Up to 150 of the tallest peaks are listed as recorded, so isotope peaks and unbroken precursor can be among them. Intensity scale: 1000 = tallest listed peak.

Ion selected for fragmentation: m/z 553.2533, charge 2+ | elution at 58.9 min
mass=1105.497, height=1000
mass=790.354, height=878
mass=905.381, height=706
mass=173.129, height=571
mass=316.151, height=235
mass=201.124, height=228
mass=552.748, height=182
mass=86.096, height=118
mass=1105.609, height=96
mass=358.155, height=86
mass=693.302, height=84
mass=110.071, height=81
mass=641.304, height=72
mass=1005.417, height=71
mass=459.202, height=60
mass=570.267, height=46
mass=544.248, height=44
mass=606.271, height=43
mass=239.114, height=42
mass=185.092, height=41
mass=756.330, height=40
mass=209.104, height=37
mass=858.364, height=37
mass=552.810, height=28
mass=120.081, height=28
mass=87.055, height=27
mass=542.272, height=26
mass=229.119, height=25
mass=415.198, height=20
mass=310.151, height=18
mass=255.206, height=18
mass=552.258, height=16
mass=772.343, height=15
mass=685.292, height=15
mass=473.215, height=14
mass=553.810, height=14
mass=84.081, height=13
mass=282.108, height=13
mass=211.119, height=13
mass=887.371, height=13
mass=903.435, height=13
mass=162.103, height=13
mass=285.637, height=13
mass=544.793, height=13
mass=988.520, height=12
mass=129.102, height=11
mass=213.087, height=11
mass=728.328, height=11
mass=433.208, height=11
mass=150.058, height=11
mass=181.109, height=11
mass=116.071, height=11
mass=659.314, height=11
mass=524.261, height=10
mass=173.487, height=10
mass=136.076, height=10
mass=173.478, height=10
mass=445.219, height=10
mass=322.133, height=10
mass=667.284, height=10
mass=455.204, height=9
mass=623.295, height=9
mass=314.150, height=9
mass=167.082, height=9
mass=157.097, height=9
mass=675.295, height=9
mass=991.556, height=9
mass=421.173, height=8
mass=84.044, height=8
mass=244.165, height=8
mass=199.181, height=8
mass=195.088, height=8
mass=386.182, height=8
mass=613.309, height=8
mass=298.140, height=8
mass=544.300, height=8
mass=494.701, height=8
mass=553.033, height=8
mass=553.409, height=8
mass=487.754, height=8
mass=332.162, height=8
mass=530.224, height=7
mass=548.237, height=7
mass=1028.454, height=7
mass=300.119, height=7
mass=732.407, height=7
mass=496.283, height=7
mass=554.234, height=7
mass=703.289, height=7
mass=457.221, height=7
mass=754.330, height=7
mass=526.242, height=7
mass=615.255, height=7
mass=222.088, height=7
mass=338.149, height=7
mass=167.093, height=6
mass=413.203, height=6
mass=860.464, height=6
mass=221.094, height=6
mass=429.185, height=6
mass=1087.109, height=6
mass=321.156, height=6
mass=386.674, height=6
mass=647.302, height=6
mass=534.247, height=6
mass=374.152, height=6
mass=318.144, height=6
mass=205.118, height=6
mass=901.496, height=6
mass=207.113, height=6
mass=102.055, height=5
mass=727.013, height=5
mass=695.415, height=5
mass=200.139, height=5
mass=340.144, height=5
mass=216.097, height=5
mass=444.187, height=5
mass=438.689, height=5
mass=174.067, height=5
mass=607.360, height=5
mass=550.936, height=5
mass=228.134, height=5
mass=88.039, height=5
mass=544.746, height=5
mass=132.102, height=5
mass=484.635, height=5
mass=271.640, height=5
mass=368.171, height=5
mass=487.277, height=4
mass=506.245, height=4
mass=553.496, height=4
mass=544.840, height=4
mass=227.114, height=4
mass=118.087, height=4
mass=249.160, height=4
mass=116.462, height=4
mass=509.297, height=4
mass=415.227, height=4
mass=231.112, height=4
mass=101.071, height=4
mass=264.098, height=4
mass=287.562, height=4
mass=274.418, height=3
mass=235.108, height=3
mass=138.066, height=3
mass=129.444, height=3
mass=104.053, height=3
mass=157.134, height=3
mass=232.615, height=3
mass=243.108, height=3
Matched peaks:
150.058 → y1+
221.094 → y2+
358.155 → y3+
459.202 → y4+
606.271 → y5+
693.302 → y6+
790.354 → y7+
905.381 → y8+
201.124 → b2+
316.151 → b3+
413.203 → b4+
647.302 → b6+
340.144 → y3-H2O+
675.295 → y6-H2O+
338.149 → y6-H2O++
772.343 → y7-H2O+
386.674 → y7-H2O++
887.371 → y8-H2O+
444.187 → y8-H2O++
298.140 → b3-H2O+
173.129 → a2+
544.248 → p-H2O++
1105.497 → p+
157.097 → int. PS-CO
167.082 → int. PS-H2O
181.109 → int. HA-CO
185.092 → int. PS
207.113 → int. SF-CO
209.104 → int. HA
211.119 → int. TH-CO
213.087 → int. DP
229.119 → int. LD
235.108 → int. SF
239.114 → int. TH
282.108 → int. DPS-H2O
300.119 → int. DPS
310.151 → int. THA
314.150 → int. PSF-H2O
332.162 → int. PSF
368.171 → int. FTH-H2O
386.182 → int. FTH
433.208 → int. PSFT
457.221 → int. FTHA
473.215 → int. SFTH
570.267 → int. PSFTH
641.304 → int. PSFTHA
86.096 → imm. L/I
88.039 → imm. D
104.053 → imm. M
110.071 → imm. H
120.081 → imm. F
544.746 → p-H2O++ 13C
Call: SLDPSFTHAM (confident, 99%)
Modified residues: none | Precursor mass error: +1.0 ppm | Matched intensity: 80% | Bond coverage: 8 of 9 | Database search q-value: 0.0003 | Protein match: KH domain-containing, RNA-binding, signal transduction-associated protein 1 (KHDRBS1, Q07666) | Location: 113-122 | Protein's organism: Homo sapiens

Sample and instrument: Sampled organism(s): Homo sapiens. Recorded for this sample: run type: fraction series; strain: SK-N-MC expressing HLA-A*02:01; material: cells; health: Ewing sarcoma; treatment: untreated; extract: HLA class I peptides (bb7.2 immunoprecipitation); fraction: 10. The spectra come from peptides that were not subjected to protease digestion. Tandem mass spectra were obtained on Orbitrap Fusion.